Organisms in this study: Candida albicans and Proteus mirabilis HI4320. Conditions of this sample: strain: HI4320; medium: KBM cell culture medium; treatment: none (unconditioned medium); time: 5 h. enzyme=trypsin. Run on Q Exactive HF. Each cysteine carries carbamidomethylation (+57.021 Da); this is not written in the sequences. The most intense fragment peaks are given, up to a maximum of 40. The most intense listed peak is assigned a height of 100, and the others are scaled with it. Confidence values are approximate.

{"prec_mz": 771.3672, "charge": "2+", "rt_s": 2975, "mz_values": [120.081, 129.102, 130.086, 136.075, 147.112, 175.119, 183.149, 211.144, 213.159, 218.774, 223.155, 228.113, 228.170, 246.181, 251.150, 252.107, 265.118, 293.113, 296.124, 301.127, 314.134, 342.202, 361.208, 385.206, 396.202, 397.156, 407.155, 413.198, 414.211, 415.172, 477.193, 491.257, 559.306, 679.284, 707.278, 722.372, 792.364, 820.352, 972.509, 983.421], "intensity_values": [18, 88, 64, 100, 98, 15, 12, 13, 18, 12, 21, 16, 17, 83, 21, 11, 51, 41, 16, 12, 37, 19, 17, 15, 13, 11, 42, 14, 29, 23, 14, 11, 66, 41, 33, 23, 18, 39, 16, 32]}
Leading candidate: YENYHLYPTDVK (0.99)
Modified residues: none | Calculated mass: 1540.7198 Da | Mass error: +0.0 ppm | Explained intensity: 84% | Cleavages seen: 9 of 11 | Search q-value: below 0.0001 | Species: Proteus mirabilis
Peaks accounted for:
y(1)	147.112
y(2)	246.181
y(3)	361.208
y(5)	559.306
y(6)	722.372
y(8)	972.509
b(2)	293.113
b(3)	407.155
b(5)	707.278
b(6)	820.352
b(7)	983.421
y(1)-H2O	129.102
y(1)-NH3	130.086
y(2)-H2O	228.170
a(2)	265.118
a(5)	679.284
a(6)	792.364
internal HL-CO	223.155
internal HL	251.150
internal PTD-H2O	296.124
internal YH	301.127
internal PTD	314.134
internal YHL	414.211
internal NYH	415.172
internal YPTD	477.193
immonium Y	136.075